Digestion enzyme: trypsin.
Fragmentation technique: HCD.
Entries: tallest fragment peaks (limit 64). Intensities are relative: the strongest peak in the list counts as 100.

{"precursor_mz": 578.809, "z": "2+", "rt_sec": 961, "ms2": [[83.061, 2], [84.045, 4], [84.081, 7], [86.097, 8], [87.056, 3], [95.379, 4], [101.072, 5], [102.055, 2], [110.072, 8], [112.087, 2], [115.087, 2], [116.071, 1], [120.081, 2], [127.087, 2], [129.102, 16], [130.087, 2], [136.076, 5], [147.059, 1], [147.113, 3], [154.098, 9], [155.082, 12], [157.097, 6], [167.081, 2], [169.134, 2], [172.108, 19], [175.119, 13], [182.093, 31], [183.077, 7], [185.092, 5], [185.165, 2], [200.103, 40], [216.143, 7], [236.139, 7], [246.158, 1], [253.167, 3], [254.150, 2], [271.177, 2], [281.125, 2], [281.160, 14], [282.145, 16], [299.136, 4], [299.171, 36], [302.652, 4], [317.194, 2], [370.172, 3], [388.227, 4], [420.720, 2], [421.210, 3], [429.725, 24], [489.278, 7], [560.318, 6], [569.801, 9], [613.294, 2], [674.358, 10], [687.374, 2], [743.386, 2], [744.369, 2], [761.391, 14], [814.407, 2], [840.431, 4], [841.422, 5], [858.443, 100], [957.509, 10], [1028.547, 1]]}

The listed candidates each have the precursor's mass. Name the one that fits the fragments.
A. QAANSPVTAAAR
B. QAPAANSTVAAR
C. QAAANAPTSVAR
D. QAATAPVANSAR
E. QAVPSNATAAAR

E. Matching the b and y ions to the spectrum gives 9 for A, 7 for B, 5 for C, 5 for D and 14 for E.

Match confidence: 0.99
Ion assignments: Imm-Q-NH3 84.045, Imm-N 87.056, a(1) 101.072, Imm-R-NH3 112.087, internal PS-CO 157.097, internal PS-H2O 167.081, a(2) 172.108, y(1) 175.119, b(2)-H2O 182.093, b(2)-NH3 183.077, internal PS 185.092, b(2) 200.103, y(2) 246.158, a(3) 271.177, internal PSN-H2O 281.125, b(3)-H2O 281.160, b(3)-NH3 282.145, internal PSN 299.136, b(3) 299.171, y(3) 317.194, internal PSNA 370.172, y(4) 388.227, y(9)-H2O^2 420.720, y(9)-NH3^2 421.210, y(9)^2 429.725, y(5) 489.278, y(6) 560.318, p-H2O^2 569.801, y(7) 674.358, y(8)-H2O 743.386, y(8)-NH3 744.369, y(8) 761.391, y(9)-NH3 841.422, y(9) 858.443, y(10) 957.509, y(11) 1028.547